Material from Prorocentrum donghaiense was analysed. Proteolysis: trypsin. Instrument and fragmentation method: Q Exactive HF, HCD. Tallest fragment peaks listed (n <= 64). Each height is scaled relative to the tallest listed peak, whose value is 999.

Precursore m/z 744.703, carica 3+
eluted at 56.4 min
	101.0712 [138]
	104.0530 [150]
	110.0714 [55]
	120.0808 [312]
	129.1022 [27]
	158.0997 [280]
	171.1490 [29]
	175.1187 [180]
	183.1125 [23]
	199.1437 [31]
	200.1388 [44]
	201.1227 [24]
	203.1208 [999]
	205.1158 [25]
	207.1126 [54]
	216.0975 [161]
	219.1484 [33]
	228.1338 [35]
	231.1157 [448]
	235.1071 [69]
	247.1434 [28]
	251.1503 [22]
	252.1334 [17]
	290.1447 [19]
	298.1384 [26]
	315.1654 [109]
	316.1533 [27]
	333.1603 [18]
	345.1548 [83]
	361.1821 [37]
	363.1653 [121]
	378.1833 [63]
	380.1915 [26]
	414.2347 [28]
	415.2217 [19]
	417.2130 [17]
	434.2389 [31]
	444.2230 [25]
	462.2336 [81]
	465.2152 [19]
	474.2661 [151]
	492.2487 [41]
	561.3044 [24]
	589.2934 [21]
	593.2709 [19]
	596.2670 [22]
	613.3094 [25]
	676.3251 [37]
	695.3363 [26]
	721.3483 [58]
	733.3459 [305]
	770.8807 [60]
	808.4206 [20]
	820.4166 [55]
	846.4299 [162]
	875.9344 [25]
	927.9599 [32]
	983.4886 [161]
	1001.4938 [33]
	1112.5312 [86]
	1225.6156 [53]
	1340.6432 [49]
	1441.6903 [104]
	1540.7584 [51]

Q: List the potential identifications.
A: MVFSQVVTDLEHLGSDLADR
Posterior probability: 0.99

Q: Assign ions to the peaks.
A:
101.07 Q immonium
104.05 M immonium
110.07 H immonium
120.08 F immonium
171.15 internal VV-CO
175.12 y1
183.11 internal VT-H2O
199.14 internal VV
200.14 internal QV-CO
201.12 internal VT
203.12 a2
207.11 internal FS-CO
216.10 internal SQ
219.15 internal VF-CO
228.13 internal QV
231.12 b2
235.11 internal FS
247.14 internal VF
251.15 internal HL
290.14 y2
315.17 internal SQV
345.15 internal FSQ-H2O
361.18 y3
363.17 internal FSQ
378.18 b3
380.19 internal LEH
414.23 internal SQVV
462.23 internal VFSQ
465.22 b4
474.27 y4
492.25 y9^2
589.29 y5
593.27 b5
613.31 y11^2
676.33 y6
721.35 y13^2
733.35 y7
770.88 y14^2
820.42 y15^2
846.43 y8
875.93 y16-NH3^2
927.96 y17^2
983.49 y9
1001.49 y18^2
1112.53 y10
1225.62 y11
1340.64 y12
1441.69 y13
1540.76 y14

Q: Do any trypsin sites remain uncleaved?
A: None.

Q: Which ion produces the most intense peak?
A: For m/z 203.1208, the assignment is a2: the first 2 residues (MV), charge 1+, minus CO.